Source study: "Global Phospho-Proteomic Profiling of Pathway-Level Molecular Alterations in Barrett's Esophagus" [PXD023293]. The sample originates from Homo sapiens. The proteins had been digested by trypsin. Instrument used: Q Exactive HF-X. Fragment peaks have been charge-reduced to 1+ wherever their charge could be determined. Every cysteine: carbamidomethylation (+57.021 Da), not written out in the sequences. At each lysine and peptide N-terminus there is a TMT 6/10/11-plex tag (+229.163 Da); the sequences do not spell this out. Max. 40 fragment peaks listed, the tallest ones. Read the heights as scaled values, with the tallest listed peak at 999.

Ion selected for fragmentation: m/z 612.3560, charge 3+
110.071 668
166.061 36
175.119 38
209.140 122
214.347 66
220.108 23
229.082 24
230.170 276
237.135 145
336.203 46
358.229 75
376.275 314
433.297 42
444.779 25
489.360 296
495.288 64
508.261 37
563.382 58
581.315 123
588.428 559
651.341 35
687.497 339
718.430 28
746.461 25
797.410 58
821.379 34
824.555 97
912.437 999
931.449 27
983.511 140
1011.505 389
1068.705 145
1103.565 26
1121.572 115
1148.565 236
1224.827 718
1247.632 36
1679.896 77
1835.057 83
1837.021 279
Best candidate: QHSSQDVHVVLK
ID confidence: 99%
Error: -0.3 ppm; Explained intensity: 72%; Backbone bonds with an ion: 9 of 11; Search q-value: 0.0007; Neutral mass: 1834.046 Da
Ions assigned: y1+ (376.275), y2+ (489.360), y3+ (588.428), y4+ (687.497), y5+ (824.555), b1+ (358.229), b2+ (495.288), b5+ (797.410), b6+ (912.437), b7+ (1011.505), b8+ (1148.565), b9+ (1247.632), b4-H2O+ (651.341), a7+ (983.511), precursor+ (1835.057), int(VH-CO) (209.140), int(VH) (237.135), int(VHV) (336.203), H immonium (110.071), tag ion (230.170)